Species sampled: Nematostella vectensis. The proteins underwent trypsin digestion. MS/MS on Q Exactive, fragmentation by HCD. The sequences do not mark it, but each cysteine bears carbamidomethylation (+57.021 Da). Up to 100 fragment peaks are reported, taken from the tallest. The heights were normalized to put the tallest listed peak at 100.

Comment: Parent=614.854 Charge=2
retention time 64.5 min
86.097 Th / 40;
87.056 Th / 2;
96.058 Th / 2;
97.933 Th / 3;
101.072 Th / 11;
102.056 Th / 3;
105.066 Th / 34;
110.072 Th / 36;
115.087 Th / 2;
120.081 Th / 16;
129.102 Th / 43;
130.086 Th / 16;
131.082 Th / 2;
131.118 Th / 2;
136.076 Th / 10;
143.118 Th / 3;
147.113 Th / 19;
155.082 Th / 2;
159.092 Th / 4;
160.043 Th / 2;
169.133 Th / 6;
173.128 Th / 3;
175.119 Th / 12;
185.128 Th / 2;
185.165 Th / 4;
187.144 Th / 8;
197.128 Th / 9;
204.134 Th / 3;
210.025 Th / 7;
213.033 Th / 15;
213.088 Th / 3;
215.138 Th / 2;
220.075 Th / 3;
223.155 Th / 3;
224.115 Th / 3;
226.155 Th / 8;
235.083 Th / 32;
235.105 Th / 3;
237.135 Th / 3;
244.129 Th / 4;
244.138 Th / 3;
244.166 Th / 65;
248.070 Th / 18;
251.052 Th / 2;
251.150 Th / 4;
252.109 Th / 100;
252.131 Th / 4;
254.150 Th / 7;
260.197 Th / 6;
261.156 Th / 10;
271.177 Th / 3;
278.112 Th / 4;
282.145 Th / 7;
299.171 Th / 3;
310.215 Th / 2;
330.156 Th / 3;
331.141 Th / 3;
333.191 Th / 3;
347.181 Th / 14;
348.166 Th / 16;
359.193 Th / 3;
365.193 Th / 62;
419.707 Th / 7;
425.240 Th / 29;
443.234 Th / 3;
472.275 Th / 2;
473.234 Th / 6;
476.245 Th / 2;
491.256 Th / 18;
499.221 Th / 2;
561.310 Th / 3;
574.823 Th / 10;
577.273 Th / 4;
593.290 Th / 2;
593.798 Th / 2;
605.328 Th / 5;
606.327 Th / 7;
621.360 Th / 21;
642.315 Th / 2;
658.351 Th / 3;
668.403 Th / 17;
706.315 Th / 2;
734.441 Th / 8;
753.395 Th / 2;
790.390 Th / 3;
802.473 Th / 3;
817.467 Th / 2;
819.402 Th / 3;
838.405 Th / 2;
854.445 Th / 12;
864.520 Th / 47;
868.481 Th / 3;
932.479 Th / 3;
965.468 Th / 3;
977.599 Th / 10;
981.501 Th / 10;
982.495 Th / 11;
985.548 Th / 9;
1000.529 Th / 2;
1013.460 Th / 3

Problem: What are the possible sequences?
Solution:
#1 NHLPVPVIDPK 0.99

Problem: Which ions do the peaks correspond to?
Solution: y1 147.113, y2 244.166, y3 359.193, y4 472.275, y6 668.403, y8 864.520, y9 977.599, b2 252.109, b3 365.193, b5 561.310, b9 985.548, y1-18 129.102, y1-17 130.086, y2-18 226.155, b2-17 235.083, b3-18 347.181, b3-17 348.166, a1 87.056, a2 224.115, int PV-28 169.133, int PV 197.128, int DP 213.088, int HL-28 223.155, int HL 251.150, int LPV 310.215, int PVID 425.240, int PVPVID 621.360, imm L/I 86.097, imm H 110.072

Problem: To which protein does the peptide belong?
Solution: sulfite oxidase (NEMVEDRAFT_v1g228729, A7RTU7), residues 136 to 146.

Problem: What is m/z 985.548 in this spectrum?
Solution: The signal at m/z 985.548 is annotated b9: the first 9 residues (NHLPVPVID), charge 1+.

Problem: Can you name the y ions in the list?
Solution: y1, y2, y3, y4, y6, y8 and y9.

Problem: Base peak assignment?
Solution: At m/z 252.109: b2, corresponding to the first 2 residues (NH), charge 1+.